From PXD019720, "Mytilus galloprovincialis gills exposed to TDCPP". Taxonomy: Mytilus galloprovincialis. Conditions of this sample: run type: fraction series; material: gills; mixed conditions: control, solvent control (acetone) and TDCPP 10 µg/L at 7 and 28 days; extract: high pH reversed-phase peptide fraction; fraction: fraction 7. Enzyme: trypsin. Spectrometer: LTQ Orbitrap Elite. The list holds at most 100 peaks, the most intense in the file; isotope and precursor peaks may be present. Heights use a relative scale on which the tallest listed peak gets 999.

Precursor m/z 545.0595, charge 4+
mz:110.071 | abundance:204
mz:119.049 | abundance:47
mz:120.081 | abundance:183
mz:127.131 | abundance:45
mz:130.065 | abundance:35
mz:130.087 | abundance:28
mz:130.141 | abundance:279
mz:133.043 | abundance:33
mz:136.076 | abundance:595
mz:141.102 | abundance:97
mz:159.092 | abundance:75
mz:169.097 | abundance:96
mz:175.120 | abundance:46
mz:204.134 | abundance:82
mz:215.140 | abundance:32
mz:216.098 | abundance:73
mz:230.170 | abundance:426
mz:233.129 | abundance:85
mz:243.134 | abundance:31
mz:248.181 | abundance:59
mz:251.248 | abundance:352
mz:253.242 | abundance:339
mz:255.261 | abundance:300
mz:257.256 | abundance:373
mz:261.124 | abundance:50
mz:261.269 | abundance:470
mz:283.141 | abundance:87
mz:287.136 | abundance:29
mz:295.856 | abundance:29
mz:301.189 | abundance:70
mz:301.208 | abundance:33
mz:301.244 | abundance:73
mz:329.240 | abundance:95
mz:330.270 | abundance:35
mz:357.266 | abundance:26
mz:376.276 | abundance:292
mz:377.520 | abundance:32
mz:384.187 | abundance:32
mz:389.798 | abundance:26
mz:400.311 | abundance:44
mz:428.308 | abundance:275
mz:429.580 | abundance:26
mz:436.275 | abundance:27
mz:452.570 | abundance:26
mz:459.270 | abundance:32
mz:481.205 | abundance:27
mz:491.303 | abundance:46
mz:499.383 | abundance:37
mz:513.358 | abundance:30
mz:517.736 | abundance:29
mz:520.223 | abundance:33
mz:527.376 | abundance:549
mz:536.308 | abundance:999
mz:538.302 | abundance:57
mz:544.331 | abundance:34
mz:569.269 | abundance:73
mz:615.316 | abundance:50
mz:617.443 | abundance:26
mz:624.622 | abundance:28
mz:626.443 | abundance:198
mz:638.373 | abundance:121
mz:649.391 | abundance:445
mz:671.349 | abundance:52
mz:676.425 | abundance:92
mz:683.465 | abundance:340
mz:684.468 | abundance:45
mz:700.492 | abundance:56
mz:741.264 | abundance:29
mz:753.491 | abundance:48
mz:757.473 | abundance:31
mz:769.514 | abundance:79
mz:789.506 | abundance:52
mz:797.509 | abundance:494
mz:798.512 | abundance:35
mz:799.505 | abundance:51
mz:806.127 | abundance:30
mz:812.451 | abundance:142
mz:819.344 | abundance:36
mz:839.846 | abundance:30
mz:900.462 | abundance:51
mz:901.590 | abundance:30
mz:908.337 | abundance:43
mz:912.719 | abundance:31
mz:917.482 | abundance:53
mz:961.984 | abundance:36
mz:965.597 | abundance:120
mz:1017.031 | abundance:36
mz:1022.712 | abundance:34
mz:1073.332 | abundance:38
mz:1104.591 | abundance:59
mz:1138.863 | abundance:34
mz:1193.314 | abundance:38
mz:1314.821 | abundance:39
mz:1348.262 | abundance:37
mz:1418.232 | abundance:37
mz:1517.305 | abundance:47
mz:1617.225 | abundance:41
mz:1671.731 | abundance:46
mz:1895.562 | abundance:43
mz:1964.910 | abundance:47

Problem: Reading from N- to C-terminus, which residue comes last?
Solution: Lysine, written K.

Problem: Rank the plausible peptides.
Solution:
- [TMT6plex]-VVVVGNPANTNAYIC[Carbamidomethyl]K[TMT6plex]: firm

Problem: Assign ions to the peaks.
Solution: [(536.308, "y2"), (136.076, "imm Y"), (527.376, "b3"), (797.509, "b6"), (649.391, "y3"), (230.170, "whole tag"), (683.465, "b5"), (376.276, "y1"), (130.141, "reporter ion"), (428.308, "b2"), (626.443, "b4"), (812.451, "y4"), (965.597, "b8"), (141.102, "int(PA-CO)"), (169.097, "int(PA)"), (329.240, "b1"), (283.141, "int(NPA)"), (769.514, "a6"), (216.098, "int(NT)"), (301.244, "a1"), (569.269, "int(PANTNA)"), (684.468, "b5 iso1"), (127.131, "reporter ion"), (400.311, "a2"), (499.383, "a3"), (798.512, "b6 iso1"), (133.043, "imm C(cam)"), (384.187, "int(PANT)"), (287.136, "int(ANT)")]